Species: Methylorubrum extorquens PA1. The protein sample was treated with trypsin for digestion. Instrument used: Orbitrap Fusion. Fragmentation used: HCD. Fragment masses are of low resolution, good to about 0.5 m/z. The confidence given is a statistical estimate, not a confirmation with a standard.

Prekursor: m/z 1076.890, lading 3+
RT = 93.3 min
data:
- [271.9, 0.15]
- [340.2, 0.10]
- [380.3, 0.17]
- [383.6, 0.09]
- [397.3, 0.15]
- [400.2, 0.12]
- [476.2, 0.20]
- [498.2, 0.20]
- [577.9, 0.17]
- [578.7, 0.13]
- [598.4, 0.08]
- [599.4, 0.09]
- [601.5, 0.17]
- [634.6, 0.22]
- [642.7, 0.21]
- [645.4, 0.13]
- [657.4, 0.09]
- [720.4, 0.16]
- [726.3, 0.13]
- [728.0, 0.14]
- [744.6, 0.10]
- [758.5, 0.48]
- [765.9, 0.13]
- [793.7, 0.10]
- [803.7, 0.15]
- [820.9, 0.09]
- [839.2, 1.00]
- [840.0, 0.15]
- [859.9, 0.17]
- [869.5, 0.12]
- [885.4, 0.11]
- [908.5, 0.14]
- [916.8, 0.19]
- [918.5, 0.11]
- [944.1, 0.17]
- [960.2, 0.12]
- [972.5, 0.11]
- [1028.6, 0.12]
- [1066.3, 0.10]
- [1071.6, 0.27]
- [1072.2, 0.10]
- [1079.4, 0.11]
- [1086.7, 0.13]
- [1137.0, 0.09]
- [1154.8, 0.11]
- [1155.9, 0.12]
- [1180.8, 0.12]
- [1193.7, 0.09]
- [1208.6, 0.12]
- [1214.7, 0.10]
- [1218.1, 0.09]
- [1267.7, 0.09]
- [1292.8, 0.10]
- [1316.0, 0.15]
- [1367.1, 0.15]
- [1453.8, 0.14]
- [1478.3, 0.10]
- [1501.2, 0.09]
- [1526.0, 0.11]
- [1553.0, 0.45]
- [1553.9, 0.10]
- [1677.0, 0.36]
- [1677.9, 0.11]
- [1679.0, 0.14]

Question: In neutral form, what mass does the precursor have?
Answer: Evaluating 3 × (m/z − 1.00728) gives 3227.648 Da.

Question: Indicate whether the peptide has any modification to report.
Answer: No modification to report.

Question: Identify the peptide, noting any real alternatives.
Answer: RLLDFLPANNIEGVPEIESFDDVNRLDK
Probability: 0.99

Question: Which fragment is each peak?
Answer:
744.6,y6
1208.6,y10
1677.0,y14
839.2,y14^2
498.2,b4
758.5,b6 +FL
1154.8,b10
577.9,b10^2
1267.7,b11 +I
634.6,b11^2
1453.8,b13 +EG
1553.0,b14 +V
1028.6,b27^3
645.4,y5 or b5
1292.8,y23^2 or b23^2
1553.9,b14 M+1
1677.9,y14 M+1

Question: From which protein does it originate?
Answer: Propionyl-CoA carboxylase beta chain (pccB, A0A2N9AH25), residues 240 to 267 (shared; other genes: 1).